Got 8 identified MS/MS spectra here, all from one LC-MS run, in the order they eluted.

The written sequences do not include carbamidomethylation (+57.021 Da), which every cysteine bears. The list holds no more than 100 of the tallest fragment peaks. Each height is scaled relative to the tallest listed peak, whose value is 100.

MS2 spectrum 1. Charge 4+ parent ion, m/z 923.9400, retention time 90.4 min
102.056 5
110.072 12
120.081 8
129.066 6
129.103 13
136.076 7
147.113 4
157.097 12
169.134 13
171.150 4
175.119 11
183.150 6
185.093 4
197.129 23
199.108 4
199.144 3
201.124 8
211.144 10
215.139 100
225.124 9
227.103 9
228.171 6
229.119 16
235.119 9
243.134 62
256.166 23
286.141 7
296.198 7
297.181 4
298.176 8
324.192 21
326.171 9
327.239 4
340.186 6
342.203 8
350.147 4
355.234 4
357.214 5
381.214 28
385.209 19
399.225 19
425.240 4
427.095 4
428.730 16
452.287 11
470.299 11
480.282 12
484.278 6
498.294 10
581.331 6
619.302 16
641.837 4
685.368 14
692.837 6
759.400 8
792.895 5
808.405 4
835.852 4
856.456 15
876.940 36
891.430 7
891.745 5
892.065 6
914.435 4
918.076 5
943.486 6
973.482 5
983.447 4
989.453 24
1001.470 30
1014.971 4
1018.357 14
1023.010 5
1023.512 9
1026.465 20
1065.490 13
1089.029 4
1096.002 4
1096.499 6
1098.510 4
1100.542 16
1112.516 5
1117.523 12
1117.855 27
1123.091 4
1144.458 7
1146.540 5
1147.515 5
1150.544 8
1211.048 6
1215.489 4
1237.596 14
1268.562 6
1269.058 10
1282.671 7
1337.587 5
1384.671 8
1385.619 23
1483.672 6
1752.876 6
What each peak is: a1 (102.056), imm(H) (110.072), imm(F) (120.081), internal VG-CO (129.103), imm(Y) (136.076), internal VG (157.097), internal PV-CO (169.134), internal VV-CO (171.150), y1 (175.119), internal PV (197.129), internal EP-CO (199.108), internal VV (199.144), internal SL (201.124), a2 (215.139), b2-H2O (225.124), internal EP (227.103), internal VE (229.119), internal PH (235.119), b2 (243.134), internal VGV (256.166), b3-H2O (324.192), internal VEP (326.171), b3 (342.203), internal PHD (350.147), internal VGVV (355.234), b4-H2O (381.214), internal GVVE (385.209), b4 (399.225), internal VVEP (425.240), a5 (470.299), b5-H2O (480.282), b5 (498.294), y10^2+ (619.302), y5 (685.368), y11^2+ (692.837), y13^2+ (792.895), y15^2+ (876.940), y31^4+ (891.430), y7 (914.435), y25^3+ (989.453), y8 (1001.470), y27^3+ (1065.490), y18^2+ (1096.002), y18^2+ iso1 (1096.499), y28^3+ (1098.510), y9 (1100.542), y29^3+ (1117.523), y29^3+ iso1 (1117.855), y30^3+ (1150.544), y20^2+ (1211.048), y10 (1237.596), y21^2+ (1268.562), y21^2+ iso1 (1269.058), y11 (1384.671), y23^2+ (1385.619), y25^2+ (1483.672), y15 (1752.876)
Putative peptide: EIVGVVEPVPHDETYCDPASLFHVSNDYSFIR isolated at M+1 (prob. 0.90)
PTMs: only the fixed ones
Explained intensity: 74%
Taxon: Homo sapiens
Precursor neutral mass: 3691.731 Da (M+1 peak)
Order not shown by the fragments: V6-E7, P8-V9, P10-H11, E13-T14, Y15-D17, P18-A19, S20-L21, N26-D27, Y28-I31

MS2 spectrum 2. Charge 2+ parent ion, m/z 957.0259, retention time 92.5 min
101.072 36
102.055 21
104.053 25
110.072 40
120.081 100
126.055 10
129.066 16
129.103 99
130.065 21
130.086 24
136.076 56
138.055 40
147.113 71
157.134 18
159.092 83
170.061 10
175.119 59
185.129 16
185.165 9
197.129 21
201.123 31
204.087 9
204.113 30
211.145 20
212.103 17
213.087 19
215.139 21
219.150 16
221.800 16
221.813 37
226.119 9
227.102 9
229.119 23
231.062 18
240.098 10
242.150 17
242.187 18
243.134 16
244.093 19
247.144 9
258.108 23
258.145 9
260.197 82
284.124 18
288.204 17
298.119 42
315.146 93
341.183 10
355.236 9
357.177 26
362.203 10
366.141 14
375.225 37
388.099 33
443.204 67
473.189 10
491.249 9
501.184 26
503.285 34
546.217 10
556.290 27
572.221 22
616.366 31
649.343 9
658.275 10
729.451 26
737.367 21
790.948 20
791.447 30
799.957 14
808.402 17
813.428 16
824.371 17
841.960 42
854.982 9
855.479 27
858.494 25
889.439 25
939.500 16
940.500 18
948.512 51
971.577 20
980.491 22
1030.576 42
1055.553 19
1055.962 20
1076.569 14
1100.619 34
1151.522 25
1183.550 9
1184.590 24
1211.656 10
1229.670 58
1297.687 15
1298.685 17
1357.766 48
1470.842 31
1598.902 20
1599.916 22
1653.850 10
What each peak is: imm(Q) (101.072), imm(E) (102.055), y1-H2O (129.103), y1-NH3 (130.086), y1 (147.113), imm(W) (159.092), internal DL-CO (201.123), internal EI-CO (215.139), internal DL (229.119), internal QL (242.150), y2-H2O (242.187), internal EI (243.134), internal QD (244.093), internal KE (258.145), y2 (260.197), b2-NH3 (298.119), b2 (315.146), internal LLQ (355.236), internal LQD (357.177), y3 (375.225), b3 (443.204), y4 (503.285), b4 (556.290), y5 (616.366), b10^2+ (649.343), y6 (729.451), y13-H2O^2+ (790.948), y13-NH3^2+ (791.447), y13^2+ (799.957), b6 (813.428), y14-H2O^2+ (854.982), y14-NH3^2+ (855.479), y7 (858.494), prec-NH3^2+ (948.512), y8 (971.577), b8 (1055.553), y9 (1100.619), b9 (1184.590), y10-H2O (1211.656), y10 (1229.670), b10 (1297.687), b10 iso1 (1298.685), y11 (1357.766), y12 (1470.842), y13 (1598.902), y13 iso1 (1599.916), b13 (1653.850)
Putative peptide: WQQLKEEIELLQDLK (prob. 0.99)
PTMs: none
Explained intensity: 56%
Taxon: Homo sapiens
Precursor neutral mass: 1912.037 Da
Order not shown by the fragments: W1-Q2

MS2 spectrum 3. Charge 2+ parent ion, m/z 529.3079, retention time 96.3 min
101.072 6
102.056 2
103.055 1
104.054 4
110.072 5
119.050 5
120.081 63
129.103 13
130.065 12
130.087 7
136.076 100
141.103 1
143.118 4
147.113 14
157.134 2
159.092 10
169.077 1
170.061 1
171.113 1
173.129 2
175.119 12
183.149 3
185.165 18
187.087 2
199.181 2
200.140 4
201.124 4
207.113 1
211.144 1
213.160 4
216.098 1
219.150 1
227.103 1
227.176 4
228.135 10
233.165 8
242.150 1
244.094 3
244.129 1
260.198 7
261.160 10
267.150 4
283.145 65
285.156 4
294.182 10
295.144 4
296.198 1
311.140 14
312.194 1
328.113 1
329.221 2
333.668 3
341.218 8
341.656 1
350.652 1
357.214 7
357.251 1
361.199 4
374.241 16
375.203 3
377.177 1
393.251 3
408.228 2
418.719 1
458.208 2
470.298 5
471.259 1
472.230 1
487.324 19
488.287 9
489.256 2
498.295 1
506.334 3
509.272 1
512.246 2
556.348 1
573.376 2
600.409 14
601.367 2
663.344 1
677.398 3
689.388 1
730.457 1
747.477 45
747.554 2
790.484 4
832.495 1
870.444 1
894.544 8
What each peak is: imm(F) (120.081), y1-H2O (129.103), y1-NH3 (130.087), imm(Y) (136.076), y1 (147.113), internal LL-CO (199.181), internal LN-CO (200.140), internal LL (227.176), internal LN (228.135), internal FL-CO (233.165), y2 (260.198), internal FL (261.160), internal FF-CO (267.150), a2 (283.145), internal FF (295.144), b2 (311.140), internal LLN (341.218), y3-NH3 (357.214), y3 (374.241), internal FFL (408.228), b3 (458.208), y4-NH3 (470.298), y4 (487.324), internal FLLN (488.287), y5 (600.409), y6-NH3 (730.457), y6 (747.477), y7 (894.544)
Putative peptide: YFFLLNLK (prob. 0.99)
PTMs: none
Explained intensity: 73%
Taxon: Homo sapiens
Precursor neutral mass: 1056.601 Da
Order not shown by the fragments: none

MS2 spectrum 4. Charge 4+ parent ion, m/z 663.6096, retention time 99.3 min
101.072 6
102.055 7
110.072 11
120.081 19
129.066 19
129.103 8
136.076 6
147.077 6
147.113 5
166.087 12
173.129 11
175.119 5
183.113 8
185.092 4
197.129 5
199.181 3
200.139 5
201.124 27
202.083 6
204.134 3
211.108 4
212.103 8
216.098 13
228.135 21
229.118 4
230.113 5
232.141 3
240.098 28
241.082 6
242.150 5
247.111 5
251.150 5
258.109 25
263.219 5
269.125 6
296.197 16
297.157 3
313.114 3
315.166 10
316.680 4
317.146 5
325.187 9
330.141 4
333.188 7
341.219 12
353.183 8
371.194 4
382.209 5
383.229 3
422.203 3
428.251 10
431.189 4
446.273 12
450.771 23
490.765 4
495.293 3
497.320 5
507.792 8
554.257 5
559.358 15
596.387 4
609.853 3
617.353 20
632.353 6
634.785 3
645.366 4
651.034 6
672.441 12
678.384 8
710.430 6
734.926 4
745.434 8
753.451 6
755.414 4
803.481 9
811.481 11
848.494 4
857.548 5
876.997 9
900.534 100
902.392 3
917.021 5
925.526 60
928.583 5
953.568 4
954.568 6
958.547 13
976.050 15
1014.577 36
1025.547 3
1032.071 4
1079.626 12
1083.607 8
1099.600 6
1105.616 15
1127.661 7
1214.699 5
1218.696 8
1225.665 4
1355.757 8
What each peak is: imm(Q) (101.072), a1 (102.055), imm(H) (110.072), imm(F) (120.081), y1-H2O (129.103), y1 (147.113), a2 (230.113), b2-H2O (240.098), b2-NH3 (241.082), b2 (258.109), internal PGN (269.125), internal INS-H2O (297.157), internal INS (315.166), internal SQT (317.146), internal NSQ (330.141), y3 (341.219), b3-H2O (353.183), b3 (371.194), internal PGNL (382.209), internal NSQT (431.189), internal PGNLL (495.293), y4 (497.320), b5-H2O (554.257), y5 (596.387), y10^2+ (609.853), y16^3+ (617.353), internal PGNLLH (632.353), y17^3+ (651.034), y11^2+ (678.384), y6 (710.430), y12^2+ (734.926), y7 (811.481), y14^2+ (848.494), y15^2+ (876.997), y16-NH3^2+ (917.021), y16^2+ (925.526), y8 (958.547), y17^2+ (976.050), y9 (1105.616), y10 (1218.696), y11 (1355.757)
Putative peptide: EQINSQTPGNLLHLFFTNVRPPK isolated at M+1 (prob. 0.90)
PTMs: none
Explained intensity: 42%
Taxon: Homo sapiens
Precursor neutral mass: 2650.409 Da (M+1 peak)
Order not shown by the fragments: E1-Q2, N4-Q6, N10-L11
Probably mixed in: LSINPMLLLTGR/2 at m/z 664.39, with y1 (175.119), b2 (201.124), y2 (232.141), y3 (333.188), b4 (428.251), y4 (446.273), y5 (559.358), y6 (672.441), y7 (803.481), y8 (900.534), y9 (1014.577), y10 (1127.661), y11 (1214.699)

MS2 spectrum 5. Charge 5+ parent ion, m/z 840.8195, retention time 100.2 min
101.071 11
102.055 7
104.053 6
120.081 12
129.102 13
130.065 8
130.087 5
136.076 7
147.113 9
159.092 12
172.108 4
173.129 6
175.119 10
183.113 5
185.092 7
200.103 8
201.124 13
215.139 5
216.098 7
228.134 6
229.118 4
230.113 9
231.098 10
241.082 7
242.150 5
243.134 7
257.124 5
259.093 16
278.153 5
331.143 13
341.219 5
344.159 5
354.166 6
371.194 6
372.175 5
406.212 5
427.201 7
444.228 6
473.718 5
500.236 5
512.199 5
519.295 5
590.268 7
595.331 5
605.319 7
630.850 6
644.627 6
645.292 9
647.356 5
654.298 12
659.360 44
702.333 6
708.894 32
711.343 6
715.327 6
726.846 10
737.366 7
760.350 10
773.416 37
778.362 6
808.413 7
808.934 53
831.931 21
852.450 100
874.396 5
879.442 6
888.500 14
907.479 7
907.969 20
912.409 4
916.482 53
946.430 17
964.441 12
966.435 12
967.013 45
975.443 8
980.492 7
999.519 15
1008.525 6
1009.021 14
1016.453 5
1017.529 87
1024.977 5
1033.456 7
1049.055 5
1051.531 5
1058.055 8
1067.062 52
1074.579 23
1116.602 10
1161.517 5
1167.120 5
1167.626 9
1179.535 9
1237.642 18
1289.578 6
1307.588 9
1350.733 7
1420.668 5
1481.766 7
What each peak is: imm(Q) (101.071), a1 (102.055), imm(Y) (136.076), imm(W) (159.092), internal TV-CO (173.129), y1 (175.119), internal TV-H2O (183.113), internal GAA (200.103), internal TV (201.124), internal TL (215.139), internal SQ (216.098), internal VGA (228.134), internal LD (229.118), internal TQ (230.113), a2 (231.098), b2-H2O (241.082), internal QI (242.150), internal EL (243.134), internal QQ (257.124), b2 (259.093), internal SQQ (344.159), b3-H2O (354.166), internal QIE (371.194), b3 (372.175), b7-H2O^2+ (473.718), internal QIEE (500.236), b9^2+ (590.268), y10^2+ (595.331), y11^2+ (630.850), b10-H2O^2+ (645.292), b10^2+ (654.298), y12^2+ (659.360), b11-NH3^2+ (702.333), y13^2+ (708.894), b6-H2O (760.350), y14^2+ (773.416), b6 (778.362), y15^2+ (808.934), y16^2+ (852.450), b14-H2O^2+ (874.396), y17-H2O^2+ (907.479), y17-NH3^2+ (907.969), y17^2+ (916.482), b7-H2O (946.430), b7 (964.441), b16-H2O^2+ (975.443), y19-H2O^2+ (1008.525), y19-NH3^2+ (1009.021), y19^2+ (1017.529), b17-H2O^2+ (1024.977), b8-H2O (1033.456), y20-H2O^2+ (1058.055), y20^2+ (1067.062), y21^2+ (1116.602), b9-H2O (1161.517), y22^2+ (1167.120), y22^2+ iso1 (1167.626), b9 (1179.535), b10-H2O (1289.578), b10 (1307.588), b11 (1420.668)
Putative peptide: EELDKYWSQQIEESTTVVTTQSAEVGAAETTLTELRR isolated at M+1 (prob. 0.90)
PTMs: none
Explained intensity: 71%
Taxon: Homo sapiens
Precursor neutral mass: 4199.061 Da (M+1 peak)
Order not shown by the fragments: D4-Y6, S8-Q9, E12-T15, A28-R36

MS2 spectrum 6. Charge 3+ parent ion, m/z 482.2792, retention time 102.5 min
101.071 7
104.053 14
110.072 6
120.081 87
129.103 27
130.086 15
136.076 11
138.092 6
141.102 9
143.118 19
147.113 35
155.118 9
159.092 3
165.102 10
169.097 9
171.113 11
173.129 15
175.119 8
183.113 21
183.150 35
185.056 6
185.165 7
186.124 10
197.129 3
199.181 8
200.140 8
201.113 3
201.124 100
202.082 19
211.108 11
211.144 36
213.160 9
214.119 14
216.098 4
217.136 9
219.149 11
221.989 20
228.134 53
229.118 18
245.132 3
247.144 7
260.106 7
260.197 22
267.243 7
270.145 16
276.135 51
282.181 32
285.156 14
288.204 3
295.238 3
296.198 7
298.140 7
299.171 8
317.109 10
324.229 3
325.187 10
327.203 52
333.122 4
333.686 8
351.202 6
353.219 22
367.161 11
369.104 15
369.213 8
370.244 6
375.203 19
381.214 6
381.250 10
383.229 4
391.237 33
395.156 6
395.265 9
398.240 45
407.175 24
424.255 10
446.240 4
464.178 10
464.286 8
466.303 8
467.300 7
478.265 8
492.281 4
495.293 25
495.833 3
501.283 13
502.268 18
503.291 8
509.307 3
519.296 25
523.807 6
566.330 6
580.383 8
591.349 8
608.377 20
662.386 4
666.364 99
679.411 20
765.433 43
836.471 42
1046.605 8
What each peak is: imm(Q) (101.071), imm(M) (104.053), imm(F) (120.081), y1-H2O (129.103), y1-NH3 (130.086), internal AP-CO (141.102), internal VA-CO (143.118), y1 (147.113), internal AP (169.097), internal VA (171.113), internal PL-CO (183.150), internal NV-CO (186.124), a2 (200.140), b2-NH3 (211.108), internal PL (211.144), internal NV (214.119), internal ML-CO (217.136), internal VF-CO (219.149), b2 (228.134), internal ML (245.132), internal VF (247.144), internal QM (260.106), y2 (260.197), internal FQ (276.135), internal APL (282.181), internal NVA (285.156), b3 (327.203), y5^2+ (333.686), internal APLA (353.219), a4 (370.244), internal VFQ (375.203), b4-NH3 (381.214), internal VAPL (381.250), y3 (391.237), b4 (398.240), internal FQM (407.175), internal AVFQ (446.240), a5 (467.300), b5-NH3 (478.265), b5 (495.293), y4-H2O (501.283), y4-NH3 (502.268), y4 (519.296), y9^2+ (523.807), a6 (580.383), b6-NH3 (591.349), b6 (608.377), b7-NH3 (662.386), y5 (666.364), b7 (679.411), y6 (765.433), y7 (836.471), y9 (1046.605)
Putative peptide: LNVAPLAVFQMLK isolated at M+1 (prob. 0.90)
PTMs: none
Explained intensity: 70%
Precursor neutral mass: 1443.816 Da (M+1 peak)
Order not shown by the fragments: L1-N2

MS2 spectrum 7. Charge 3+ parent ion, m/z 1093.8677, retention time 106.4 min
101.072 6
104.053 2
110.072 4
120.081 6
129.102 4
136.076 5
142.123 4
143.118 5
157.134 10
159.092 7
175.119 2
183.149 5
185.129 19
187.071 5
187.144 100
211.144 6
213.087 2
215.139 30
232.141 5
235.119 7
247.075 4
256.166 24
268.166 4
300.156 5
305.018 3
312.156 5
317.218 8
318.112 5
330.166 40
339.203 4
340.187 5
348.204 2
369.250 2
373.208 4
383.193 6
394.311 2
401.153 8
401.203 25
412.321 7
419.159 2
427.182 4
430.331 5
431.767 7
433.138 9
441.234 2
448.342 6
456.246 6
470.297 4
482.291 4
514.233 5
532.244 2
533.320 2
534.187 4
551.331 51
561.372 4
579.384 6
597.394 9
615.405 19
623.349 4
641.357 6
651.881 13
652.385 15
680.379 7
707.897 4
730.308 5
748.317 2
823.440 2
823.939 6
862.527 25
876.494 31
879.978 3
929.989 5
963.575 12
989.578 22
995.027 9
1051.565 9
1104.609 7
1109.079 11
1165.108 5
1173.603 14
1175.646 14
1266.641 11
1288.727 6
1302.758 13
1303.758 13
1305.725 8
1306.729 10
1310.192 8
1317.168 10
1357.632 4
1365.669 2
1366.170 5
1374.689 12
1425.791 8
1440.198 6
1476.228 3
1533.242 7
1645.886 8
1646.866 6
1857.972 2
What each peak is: imm(M) (104.053), imm(H) (110.072), y1-H2O (129.102), imm(Y) (136.076), internal LA-CO (157.134), imm(W) (159.092), internal LP-CO (183.149), internal LA (185.129), internal DA (187.071), a2 (187.144), internal LP (211.144), b2 (215.139), internal PH (235.119), internal MD (247.075), internal IDA (300.156), b3-H2O (312.156), y3 (317.218), internal DAM (318.112), b3 (330.166), internal PHL (348.204), a4 (373.208), b4-H2O (383.193), b4 (401.203), internal AMDT (419.159), internal DAMD (433.138), b5-H2O (514.233), b5 (532.244), y5 (551.331), y6 (680.379), b7-H2O (730.308), b7 (748.317), y15^2+ (823.440), y8 (876.494), y16^2+ (879.978), y9 (989.578), y18^2+ (995.027), y19^2+ (1051.565), y10 (1104.609), y20^2+ (1109.079), y21^2+ (1173.603), y11 (1175.646), y22^2+ (1266.641), y12 (1288.727), y23^2+ (1317.168), y24-H2O^2+ (1365.669), y24-NH3^2+ (1366.170), y24^2+ (1374.689), y13 (1425.791), y25^2+ (1440.198), y27^2+ (1533.242), y15 (1645.886)
Putative peptide: TIDAMDTWEDLTELGYHLADLPVEPHLGK (prob. 0.99)
PTMs: none
Explained intensity: 64%
Taxon: Homo sapiens
Precursor neutral mass: 3278.581 Da
Order not shown by the fragments: T1-I2, T12-E13, G15-Y16, P22-V23, P25-H26, L27-K29

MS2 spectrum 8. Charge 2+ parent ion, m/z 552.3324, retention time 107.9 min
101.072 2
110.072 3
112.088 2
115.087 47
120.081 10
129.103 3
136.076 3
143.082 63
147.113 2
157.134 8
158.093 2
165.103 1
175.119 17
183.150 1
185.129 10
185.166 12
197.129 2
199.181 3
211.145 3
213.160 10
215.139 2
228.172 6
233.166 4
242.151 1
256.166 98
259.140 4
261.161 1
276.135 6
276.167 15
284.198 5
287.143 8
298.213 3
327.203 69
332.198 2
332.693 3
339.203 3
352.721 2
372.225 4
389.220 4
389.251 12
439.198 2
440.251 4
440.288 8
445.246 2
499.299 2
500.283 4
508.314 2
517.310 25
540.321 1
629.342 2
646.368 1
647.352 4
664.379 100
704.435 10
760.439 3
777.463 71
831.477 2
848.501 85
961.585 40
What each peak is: imm(Q) (101.072), imm(R-NH3) (112.088), a1 (115.087), imm(F) (120.081), b1 (143.082), internal LA-CO (157.134), y1-NH3 (158.093), y1 (175.119), internal LA (185.129), internal LT-H2O (197.129), internal LT (215.139), a2 (228.172), internal LF-CO (233.166), internal QL (242.151), b2 (256.166), y2-NH3 (259.140), internal LF (261.161), internal FQ (276.135), y2 (276.167), internal LAL (298.213), b3 (327.203), internal ALF (332.198), y5^2+ (332.693), y3-NH3 (372.225), internal LFQ (389.220), y3 (389.251), b4 (440.288), y4-H2O (499.299), y4-NH3 (500.283), y4 (517.310), y5-H2O (646.368), y5-NH3 (647.352), y5 (664.379), y6-NH3 (760.439), y6 (777.463), y7-NH3 (831.477), y7 (848.501), y8 (961.585)
Putative peptide: (+43.01)-VLALFQLTR (prob. 0.99)
PTMs: carbamylation on the N-terminus
Explained intensity: 90%
Taxon: Homo sapiens
Precursor neutral mass: 1102.650 Da
Order not shown by the fragments: none

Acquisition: The sample was sourced from Homo sapiens. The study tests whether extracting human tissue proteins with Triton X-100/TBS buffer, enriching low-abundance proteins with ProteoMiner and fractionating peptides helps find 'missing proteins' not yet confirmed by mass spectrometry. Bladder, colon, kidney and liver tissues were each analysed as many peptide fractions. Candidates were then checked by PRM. Recorded for this sample: material: kidney tissue; method: LC-MS/MS, Q Exactive HF. The protease used was trypsin. Fragmentation was done with HCD.